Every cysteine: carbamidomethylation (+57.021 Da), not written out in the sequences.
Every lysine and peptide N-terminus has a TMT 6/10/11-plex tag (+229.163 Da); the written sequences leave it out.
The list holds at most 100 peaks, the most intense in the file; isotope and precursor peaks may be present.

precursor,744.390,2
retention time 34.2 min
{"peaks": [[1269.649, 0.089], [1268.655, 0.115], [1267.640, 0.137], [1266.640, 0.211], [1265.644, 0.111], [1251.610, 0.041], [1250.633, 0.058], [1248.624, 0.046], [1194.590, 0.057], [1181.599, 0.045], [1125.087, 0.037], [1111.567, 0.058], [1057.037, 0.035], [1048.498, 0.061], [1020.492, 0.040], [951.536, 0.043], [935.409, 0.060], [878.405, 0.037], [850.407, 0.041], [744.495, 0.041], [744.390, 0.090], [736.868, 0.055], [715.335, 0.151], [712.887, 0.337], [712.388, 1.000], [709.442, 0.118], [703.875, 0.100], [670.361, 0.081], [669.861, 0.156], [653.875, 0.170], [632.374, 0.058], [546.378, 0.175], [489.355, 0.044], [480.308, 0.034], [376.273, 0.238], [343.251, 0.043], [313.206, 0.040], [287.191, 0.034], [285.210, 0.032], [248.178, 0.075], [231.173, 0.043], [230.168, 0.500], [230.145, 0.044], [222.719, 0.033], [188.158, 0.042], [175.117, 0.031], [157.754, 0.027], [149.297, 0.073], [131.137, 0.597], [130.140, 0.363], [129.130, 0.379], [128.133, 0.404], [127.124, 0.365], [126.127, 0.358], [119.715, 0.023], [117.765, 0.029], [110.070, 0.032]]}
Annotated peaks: 376.273 y1, 489.355 y2, 546.378 y3, 709.442 y4, 951.536 y6, 1111.567 y7, 715.335 b4-CH4SO, 1048.498 b7-CH4SO, 712.388 p-CH4SO++, 744.390 p++, 230.168 cleaved tag, 126.127 tag reporter, 127.124 tag reporter, 128.133 tag reporter, 129.130 tag reporter, 130.140 tag reporter, 131.137 tag reporter, 231.173 cleaved tag isotope, 712.887 p-CH4SO++ isotope
Peptide matches:
1. M[+15.9949]CNQYGIK	secure, 99%
Modifications: oxidation on M1
Chemical formula: C58[13C]8H108N14[15N]2O18S2
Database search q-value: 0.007
Protein: Semaphorin-4C (Sema4c, Q64151)
Residues: 550-557
Observed mass: 1486.765 Da
Order not shown by the fragments: N3-Q4

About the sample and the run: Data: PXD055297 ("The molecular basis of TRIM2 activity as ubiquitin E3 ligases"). The study's record names Homo sapiens and Mus musculus. Recorded for this sample: method: TMT isobaric labelling, high pH reversed-phase fractionation, nanoLC-MS/MS DDA; fraction: fraction 3. Digestion of the proteins employed trypsin. For these spectra the fragmentation method was HCD.